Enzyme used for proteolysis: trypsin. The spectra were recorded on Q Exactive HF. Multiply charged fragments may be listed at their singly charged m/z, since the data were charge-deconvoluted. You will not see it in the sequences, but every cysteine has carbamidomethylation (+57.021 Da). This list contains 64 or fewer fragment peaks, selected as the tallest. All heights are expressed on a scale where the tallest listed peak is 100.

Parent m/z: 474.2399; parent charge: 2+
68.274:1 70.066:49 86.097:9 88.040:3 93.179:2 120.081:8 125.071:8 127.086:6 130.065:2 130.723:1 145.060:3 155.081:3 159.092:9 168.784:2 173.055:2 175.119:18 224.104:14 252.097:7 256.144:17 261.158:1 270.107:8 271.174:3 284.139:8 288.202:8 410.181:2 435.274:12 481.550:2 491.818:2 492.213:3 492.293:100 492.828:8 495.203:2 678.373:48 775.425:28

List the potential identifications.
DGPWGFIR 0.99

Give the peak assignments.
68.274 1 unassigned
70.066 49 P immonium
86.097 9 L/I immonium
88.040 3 a1
93.179 2 unassigned
120.081 8 F immonium
125.071 8 unassigned
127.086 6 int GP-28
130.065 2 unassigned
130.723 1 unassigned
145.060 3 a2
155.081 3 int GP
159.092 9 W immonium
168.784 2 unassigned
173.055 2 b2
175.119 18 y1
224.104 14 unassigned
252.097 7 b3-18
256.144 17 int PW-28
261.158 1 int FI
270.107 8 b3
271.174 3 y2-17
284.139 8 int PW
288.202 8 y2
410.181 2 unassigned
435.274 12 y3
481.550 2 unassigned
491.818 2 unassigned
492.213 3 unassigned
492.293 100 y4
492.828 8 unassigned
495.203 2 b5-18
678.373 48 y5
775.425 28 y6

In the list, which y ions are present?
y1, y2, y3, y4, y5 and y6.